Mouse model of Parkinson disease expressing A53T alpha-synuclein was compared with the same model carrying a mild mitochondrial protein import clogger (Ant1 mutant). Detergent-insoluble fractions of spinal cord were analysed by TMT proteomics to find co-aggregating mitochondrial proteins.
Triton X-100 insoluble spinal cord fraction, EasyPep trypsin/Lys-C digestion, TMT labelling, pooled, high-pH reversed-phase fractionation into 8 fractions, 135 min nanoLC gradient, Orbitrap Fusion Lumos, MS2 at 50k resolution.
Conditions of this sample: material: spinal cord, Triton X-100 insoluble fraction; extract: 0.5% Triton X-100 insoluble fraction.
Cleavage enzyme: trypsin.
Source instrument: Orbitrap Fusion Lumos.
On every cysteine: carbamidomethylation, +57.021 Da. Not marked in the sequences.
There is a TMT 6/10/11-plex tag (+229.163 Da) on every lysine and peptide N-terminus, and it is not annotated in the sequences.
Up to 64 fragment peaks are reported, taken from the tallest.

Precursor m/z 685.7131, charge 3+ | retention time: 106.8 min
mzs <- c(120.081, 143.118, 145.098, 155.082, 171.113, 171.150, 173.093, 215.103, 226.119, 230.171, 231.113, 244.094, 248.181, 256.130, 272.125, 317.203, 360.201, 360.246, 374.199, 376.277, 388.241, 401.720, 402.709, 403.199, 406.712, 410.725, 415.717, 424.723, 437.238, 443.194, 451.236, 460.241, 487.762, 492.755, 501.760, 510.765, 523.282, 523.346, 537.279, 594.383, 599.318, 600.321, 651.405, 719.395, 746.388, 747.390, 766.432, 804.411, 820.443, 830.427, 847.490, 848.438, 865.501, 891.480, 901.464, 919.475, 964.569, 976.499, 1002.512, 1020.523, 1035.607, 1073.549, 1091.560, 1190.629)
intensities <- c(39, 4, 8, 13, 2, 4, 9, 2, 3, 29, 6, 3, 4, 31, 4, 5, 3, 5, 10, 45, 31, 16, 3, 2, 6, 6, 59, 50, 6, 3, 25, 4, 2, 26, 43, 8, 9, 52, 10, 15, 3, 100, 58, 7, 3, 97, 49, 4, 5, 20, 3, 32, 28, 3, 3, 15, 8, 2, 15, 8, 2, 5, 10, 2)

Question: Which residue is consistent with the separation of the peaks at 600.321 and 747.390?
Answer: Taking the difference yields 147.069, in agreement with phenylalanine (F), residue mass 147.068.

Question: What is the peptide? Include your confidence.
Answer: SAPDFTATAVVDGAFK
Est. probability: 0.99

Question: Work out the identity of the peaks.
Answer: 120.081 immonium F; 143.118 internal AV-CO; 145.098 internal TA-CO; 155.082 internal TA-H2O; 171.113 internal AV; 173.093 internal TA; 215.103 internal VD; 230.171 cleaved tag; 244.094 internal DGA; 272.125 internal VDG; 317.203 b(1); 360.246 a(2); 376.277 y(1); 388.241 b(2); 523.346 y(2); 594.383 y(3); 600.321 b(4); 651.405 y(4); 719.395 a(5); 747.390 b(5); 766.432 y(5); 820.443 a(6); 830.427 b(6)-H2O; 847.490 y(6)-H2O; 848.438 b(6); 865.501 y(6); 891.480 a(7); 901.464 b(7)-H2O; 919.475 b(7); 964.569 y(7); 1002.512 b(8)-H2O; 1020.523 b(8); 1035.607 y(8); 1073.549 b(9)-H2O; 1091.560 b(9); 1190.629 b(10)

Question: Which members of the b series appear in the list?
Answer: b1, b2, b4, b5, b6, b7, b8, b9 and b10.

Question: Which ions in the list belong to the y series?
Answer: y1, y2, y3, y4, y5, y6, y7 and y8.

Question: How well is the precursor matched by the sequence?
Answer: That is an error of +4.1 ppm, since the calculated m/z is 685.7103.

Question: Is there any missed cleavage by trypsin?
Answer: None present.